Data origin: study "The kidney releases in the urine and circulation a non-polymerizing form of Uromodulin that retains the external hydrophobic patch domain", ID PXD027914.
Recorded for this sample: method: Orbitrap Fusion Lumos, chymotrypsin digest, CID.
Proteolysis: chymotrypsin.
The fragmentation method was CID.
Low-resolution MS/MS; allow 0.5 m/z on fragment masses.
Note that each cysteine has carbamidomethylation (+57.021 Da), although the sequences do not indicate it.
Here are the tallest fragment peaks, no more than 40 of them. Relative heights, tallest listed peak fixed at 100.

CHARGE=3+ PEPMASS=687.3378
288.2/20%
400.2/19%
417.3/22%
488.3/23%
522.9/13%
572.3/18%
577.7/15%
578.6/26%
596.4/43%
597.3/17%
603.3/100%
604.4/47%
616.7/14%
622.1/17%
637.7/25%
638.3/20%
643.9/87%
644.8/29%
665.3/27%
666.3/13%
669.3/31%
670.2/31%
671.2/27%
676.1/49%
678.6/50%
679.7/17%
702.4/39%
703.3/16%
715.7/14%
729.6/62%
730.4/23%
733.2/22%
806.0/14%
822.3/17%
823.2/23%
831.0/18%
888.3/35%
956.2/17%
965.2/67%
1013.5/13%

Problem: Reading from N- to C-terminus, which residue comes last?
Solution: Leucine or isoleucine, symbol L/I.

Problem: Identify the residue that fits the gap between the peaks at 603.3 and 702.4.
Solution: The interval measures 99.1 and matches valine (V), residue mass 99.1.

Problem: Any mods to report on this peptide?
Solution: Yes, the following: oxidation on M9.

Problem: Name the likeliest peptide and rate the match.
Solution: LQGTPVAQM(ox)TEDAVDAERL
Probability correct: 0.99

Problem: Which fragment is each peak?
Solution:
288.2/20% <y2>
400.2/19% <b4>
417.3/22% <y3>
488.3/23% <y4>
522.9/13% <?>
572.3/18% <?>
577.7/15% <?>
578.6/26% <?>
596.4/43% <b6>
597.3/17% <b6 M+1>
603.3/100% <y5>
604.4/47% <y5 M+1>
616.7/14% <?>
622.1/17% <?>
637.7/25% <?>
638.3/20% <?>
643.9/87% <?>
644.8/29% <?>
665.3/27% <?>
666.3/13% <?>
669.3/31% <?>
670.2/31% <?>
671.2/27% <?>
676.1/49% <?>
678.6/50% <?>
679.7/17% <?>
702.4/39% <y6>
703.3/16% <y6 M+1>
715.7/14% <?>
729.6/62% <b14++>
730.4/23% <?>
733.2/22% <y13++>
806.0/14% <?>
822.3/17% <?>
823.2/23% <?>
831.0/18% <y15++>
888.3/35% <y8>
956.2/17% <?>
965.2/67% <b18++>
1013.5/13% <?>

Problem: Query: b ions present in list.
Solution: b4, b6, b14 and b18.